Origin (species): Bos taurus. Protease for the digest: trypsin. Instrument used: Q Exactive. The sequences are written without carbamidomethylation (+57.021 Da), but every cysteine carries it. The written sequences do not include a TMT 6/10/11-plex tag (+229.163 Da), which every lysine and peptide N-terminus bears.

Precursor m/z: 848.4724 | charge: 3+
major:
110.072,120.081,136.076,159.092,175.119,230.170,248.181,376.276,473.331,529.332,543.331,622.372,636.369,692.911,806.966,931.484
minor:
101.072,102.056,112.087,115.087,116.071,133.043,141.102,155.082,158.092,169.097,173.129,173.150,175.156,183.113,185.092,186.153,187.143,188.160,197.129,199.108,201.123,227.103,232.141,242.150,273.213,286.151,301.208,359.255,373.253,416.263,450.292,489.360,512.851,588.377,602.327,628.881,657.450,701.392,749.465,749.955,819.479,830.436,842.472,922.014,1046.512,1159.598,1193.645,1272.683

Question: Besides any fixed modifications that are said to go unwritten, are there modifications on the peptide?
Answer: Negative.

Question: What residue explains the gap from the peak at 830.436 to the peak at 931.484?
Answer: They sit 101.048 apart, and that matches threonine (T) (residue mass 101.048).

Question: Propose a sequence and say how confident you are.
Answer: ASKPGWWLLDTEVGEIQR
Certainty: 99%

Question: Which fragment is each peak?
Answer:
101.072	Q immonium
102.056	E immonium
112.087	R-NH3 immonium
158.092	y1-NH3
159.092	W immonium
175.119	y1
230.170	whole tag
273.213	a1
286.151	y2-NH3
301.208	b1
373.253	b3^2+
416.263	y3
450.292	b5^2+
543.331	b6^2+
602.327	y5
636.369	b7^2+
692.911	b8^2+
701.392	y6
806.966	b10^2+
830.436	y7
842.472	prec-H2O^3+
922.014	b12^2+
931.484	y8
1046.512	y9
1159.598	y10
1272.683	y11

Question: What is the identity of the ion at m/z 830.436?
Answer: m/z: 830.436 | Ion: y7 | Description: the last 7 residues (EVGEIQR), charge 1+